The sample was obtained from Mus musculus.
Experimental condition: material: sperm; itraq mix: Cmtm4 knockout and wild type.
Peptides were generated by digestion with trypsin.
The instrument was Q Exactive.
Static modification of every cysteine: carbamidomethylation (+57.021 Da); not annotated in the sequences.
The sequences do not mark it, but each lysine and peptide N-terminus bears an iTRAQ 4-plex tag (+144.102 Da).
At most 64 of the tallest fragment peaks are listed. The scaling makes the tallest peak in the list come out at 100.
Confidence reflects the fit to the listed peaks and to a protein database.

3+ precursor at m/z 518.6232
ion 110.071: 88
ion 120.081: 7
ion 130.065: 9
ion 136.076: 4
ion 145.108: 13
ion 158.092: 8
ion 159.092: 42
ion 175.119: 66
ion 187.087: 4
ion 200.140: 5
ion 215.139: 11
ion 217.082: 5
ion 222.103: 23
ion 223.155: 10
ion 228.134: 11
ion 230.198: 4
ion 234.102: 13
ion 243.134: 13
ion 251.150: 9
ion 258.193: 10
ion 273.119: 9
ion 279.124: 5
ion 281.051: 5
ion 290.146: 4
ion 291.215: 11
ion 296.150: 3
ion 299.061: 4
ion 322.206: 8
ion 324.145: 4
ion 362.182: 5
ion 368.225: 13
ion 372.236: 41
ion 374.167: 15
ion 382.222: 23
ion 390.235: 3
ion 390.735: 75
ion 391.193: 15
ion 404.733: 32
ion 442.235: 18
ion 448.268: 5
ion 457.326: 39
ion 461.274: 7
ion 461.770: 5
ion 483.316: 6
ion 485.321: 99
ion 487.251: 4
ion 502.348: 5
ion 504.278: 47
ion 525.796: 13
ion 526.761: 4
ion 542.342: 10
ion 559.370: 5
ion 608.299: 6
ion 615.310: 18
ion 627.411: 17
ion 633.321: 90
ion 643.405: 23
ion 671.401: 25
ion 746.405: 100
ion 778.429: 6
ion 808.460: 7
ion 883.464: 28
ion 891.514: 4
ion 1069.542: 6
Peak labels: 175.119 (y1 +R); 290.146 (y2 +D); 391.193 (y3 +T); 504.278 (y4 +I); 633.321 (y5 +E); 746.405 (y6 +L); 883.464 (y7 +H); 442.235 (y7 2+); 1069.542 (y8 +W); 258.193 (b1 +I); 372.236 (b2 +N); 485.321 (b3 +L); 671.401 (b4 +W); 808.460 (b5 +H); 404.733 (b5 2+); 461.274 (b6 2+ +L); 525.796 (b7 2+ +E); 158.092 (y1-NH3); 273.119 (y2-NH3); 374.167 (y3-NH3); 487.251 (y4-NH3); 615.310 (y5-H2O); 526.761 (y8-NH3 2+); 230.198 (a1); 457.326 (a3); 643.405 (a4); 200.140 (internal-NL-CO); 215.139 (internal-IT); 217.082 (internal-TD); 223.155 (internal-HL-CO); 228.134 (internal-NL); 243.134 (internal-LE); 251.150 (internal-HL); 296.150 (internal-WH-CO); 324.145 (internal-WH); 110.071 (Imm-H); 159.092 (Imm-W); 145.108 (cleaved tag)
Putative IDs:
1. INLWHLEITDR: 99%
PTMs: only the fixed ones; Calculated mass: 1552.8484 Da; Intensity explained: 77%; Bond coverage: 10 of 10; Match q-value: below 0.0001; Measured neutral mass: 1552.848 Da; Stretches of unproven order: none